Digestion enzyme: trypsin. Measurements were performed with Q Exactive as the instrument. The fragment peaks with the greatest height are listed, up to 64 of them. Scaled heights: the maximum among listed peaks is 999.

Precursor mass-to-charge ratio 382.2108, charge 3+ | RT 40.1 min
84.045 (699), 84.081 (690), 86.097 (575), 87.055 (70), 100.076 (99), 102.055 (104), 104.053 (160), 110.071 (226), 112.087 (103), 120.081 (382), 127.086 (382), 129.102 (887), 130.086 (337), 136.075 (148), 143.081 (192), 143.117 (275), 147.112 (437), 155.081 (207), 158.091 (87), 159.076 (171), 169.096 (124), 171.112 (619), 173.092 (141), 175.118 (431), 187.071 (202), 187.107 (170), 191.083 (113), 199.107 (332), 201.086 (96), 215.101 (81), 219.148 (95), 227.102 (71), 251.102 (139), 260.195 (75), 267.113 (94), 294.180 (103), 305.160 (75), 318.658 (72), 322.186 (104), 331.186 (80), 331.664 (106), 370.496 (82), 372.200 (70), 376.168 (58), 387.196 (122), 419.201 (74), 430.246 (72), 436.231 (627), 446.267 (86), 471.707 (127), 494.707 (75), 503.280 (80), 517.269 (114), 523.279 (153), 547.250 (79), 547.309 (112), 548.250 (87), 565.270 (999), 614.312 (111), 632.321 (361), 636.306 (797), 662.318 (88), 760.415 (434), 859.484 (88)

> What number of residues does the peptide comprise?
10 residues long.

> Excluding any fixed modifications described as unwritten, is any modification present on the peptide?
No, nothing to report.

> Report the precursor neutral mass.
M = (m/z − 1.00728) × 3 = 1143.611 Da.

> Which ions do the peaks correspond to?
84.045,immonium E-H2O
84.081,immonium K-NH3
86.097,immonium L/I
87.055,immonium N
102.055,immonium E
129.102,y1-H2O
130.086,y1-NH3
147.112,y1
187.107,a2
215.101,b2
260.195,y2
372.200,y6-NH3++
430.246,y7++
503.280,y4
523.279,y9++
614.312,y5-H2O
632.321,y5
760.415,y6
859.484,y7

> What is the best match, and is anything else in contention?
#1 VDAVKEENLK | 99%

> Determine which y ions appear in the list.
y1, y2, y4, y5, y6, y7 and y9.

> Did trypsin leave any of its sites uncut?
1; cleavage was missed after K5.

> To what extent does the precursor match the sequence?
The m/z calculates to 382.2118, so the error is -2.6 ppm.

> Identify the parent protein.
Short coiled-coil protein (Scoc, Q5RJZ6, Rattus norvegicus), residues 81 to 90 (not unique: other genes encoding it, 2).